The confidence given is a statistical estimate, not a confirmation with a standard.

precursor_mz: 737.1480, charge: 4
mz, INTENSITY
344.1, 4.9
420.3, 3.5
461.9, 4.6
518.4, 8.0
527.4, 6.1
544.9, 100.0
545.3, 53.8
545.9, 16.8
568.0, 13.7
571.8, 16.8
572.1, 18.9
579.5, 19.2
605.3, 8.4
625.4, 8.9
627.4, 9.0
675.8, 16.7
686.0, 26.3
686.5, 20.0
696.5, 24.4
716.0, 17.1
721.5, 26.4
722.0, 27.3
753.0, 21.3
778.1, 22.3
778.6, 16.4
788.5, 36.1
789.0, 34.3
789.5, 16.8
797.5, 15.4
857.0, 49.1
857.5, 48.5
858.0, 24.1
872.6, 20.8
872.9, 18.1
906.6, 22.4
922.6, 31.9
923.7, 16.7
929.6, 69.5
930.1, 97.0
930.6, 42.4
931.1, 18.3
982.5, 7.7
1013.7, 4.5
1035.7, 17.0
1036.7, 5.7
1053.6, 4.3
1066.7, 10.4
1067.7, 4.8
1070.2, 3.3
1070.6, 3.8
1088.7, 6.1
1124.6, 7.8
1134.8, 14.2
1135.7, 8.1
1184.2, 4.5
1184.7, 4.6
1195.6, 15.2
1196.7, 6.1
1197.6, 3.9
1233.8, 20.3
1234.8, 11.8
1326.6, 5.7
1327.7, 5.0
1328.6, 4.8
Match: RPIVIPMDIVVHAIGMDPNALNPEIAK with a sodium ion in place of a proton (+21.982 Da); the site is not settled
Confidence: 90%
Annotation: b8^2+ (461.9); b9^2+ (518.4); y10^2+ (544.9); b10^2+ (568.0); y16^3+ (572.1); y5 or b5 (579.5); y19^3+ (675.8); b12^2+ (686.0); y13^2+ (696.5); b13^2+ (721.5); y14^2+ (753.0); b14^2+ (778.1); y15^2+ (788.5); y16^2+ (857.0); b24^3+ (872.9); y17^2+ (906.6); b8 (922.6); b8 isotope (923.7); b17^2+ (929.6); b9 (1035.7); b9 isotope (1036.7); y20^2+ (1070.2); y10 (1088.7); b10 (1134.8); b11 (1233.8); b11 isotope (1234.8)

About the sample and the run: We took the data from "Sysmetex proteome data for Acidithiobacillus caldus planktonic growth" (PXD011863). The sample was sourced from Acidithiobacillus caldus. Sample details: material: planktonic cells. enzyme=trypsin. Acquisition instrument: LTQ Orbitrap Elite. Expect fragment mass errors of up to 0.5 m/z.